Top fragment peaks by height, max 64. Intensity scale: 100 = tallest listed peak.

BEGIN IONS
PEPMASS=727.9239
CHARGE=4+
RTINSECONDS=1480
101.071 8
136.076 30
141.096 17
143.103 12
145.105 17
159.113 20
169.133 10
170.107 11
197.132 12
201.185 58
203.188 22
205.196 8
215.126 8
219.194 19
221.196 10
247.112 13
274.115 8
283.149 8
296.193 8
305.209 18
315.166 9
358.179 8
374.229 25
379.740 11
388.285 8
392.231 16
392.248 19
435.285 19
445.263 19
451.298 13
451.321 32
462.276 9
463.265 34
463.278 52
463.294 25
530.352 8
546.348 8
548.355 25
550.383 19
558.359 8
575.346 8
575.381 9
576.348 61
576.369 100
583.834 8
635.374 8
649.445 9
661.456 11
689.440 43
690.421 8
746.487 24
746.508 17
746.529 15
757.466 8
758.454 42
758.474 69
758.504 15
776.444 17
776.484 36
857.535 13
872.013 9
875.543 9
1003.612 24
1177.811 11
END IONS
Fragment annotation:
y(1) +K[iTRAQ8plex]	451.321
y(2) +V	550.383
y(3) +V	649.445
y(4) +P	746.508
y(11)++	872.013
b(1) +[iTRAQ8plex]-S	392.248
b(2) +A	463.278
b(3) +L	576.369
b(4) +L	689.440
b(5) +S	776.484
b(6) +V	875.543
b(7) +Q	1003.612
b(2)-H2O	445.263
b(3)-H2O	558.359
b(5)-H2O	758.474
b(6)-H2O	857.535
a(2)	435.285
a(4)	661.456
int SVQ	315.166
imm(Q)	101.071
imm(Y)	136.076
ID: [iTRAQ8plex]-SALLSVQYSSTSSDK[iTRAQ8plex]PVVK[iTRAQ8plex]
Reliability: secure
Modified residues: an iTRAQ 8-plex tag on the N-terminus, an iTRAQ 8-plex tag on K15 and an iTRAQ 8-plex tag on K19 | Formula: C108[13C]21H218N31[15N]3O40 | Calculated mass: 2907.6685 Da | Share of listed intensity explained: 44% | Observed mass: 2907.666 Da

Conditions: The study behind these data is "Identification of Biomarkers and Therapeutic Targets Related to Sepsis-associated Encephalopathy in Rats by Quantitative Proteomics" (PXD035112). Sample organism: Rattus norvegicus. Cleavage enzyme: trypsin. The peptides were measured on TripleTOF 5600.